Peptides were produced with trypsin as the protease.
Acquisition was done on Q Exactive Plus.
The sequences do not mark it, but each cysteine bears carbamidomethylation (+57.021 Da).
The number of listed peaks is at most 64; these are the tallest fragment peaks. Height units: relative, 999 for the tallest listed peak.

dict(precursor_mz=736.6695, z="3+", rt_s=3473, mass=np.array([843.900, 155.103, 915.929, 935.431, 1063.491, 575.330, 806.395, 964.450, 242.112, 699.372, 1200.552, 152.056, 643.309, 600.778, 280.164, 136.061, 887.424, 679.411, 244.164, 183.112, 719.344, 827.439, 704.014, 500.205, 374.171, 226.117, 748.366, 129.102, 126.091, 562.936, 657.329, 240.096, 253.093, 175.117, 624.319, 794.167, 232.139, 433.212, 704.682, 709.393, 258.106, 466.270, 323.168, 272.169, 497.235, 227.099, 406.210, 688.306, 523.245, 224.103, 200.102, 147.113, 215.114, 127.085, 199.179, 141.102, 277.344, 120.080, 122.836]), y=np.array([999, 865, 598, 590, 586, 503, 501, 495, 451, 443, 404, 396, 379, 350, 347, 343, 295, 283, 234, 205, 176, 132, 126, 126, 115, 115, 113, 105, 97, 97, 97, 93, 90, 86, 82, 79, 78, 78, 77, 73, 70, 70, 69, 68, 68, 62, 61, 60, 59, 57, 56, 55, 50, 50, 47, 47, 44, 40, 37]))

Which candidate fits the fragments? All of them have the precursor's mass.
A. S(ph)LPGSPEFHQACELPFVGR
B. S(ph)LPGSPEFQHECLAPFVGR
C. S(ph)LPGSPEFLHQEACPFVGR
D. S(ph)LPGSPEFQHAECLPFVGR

C.

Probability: 99%
Fragment matches: Imm-F = 120.080 | y1 = 175.117 | b2-H3PO4 = 183.112 | y2-NH3 = 215.114 | internal PGS-H2O = 224.103 | internal PE = 227.099 | y2 = 232.139 | internal QE-H2O = 240.096 | internal PGS = 242.112 | a2 = 253.093 | internal QE = 258.106 | b3-H3PO4 = 280.164 | internal PEF = 374.171 | y9-H2O++ = 523.245 | y5 = 575.330 | y10++ = 600.778 | y11++ = 657.329 | precursor-H3PO4+++ = 704.014 | y7 = 806.395 | y14++ = 843.900 | y15++ = 887.424 | y16++ = 915.929 | y8 = 935.431 | y17++ = 964.450 | y9 = 1063.491 | y10 = 1200.552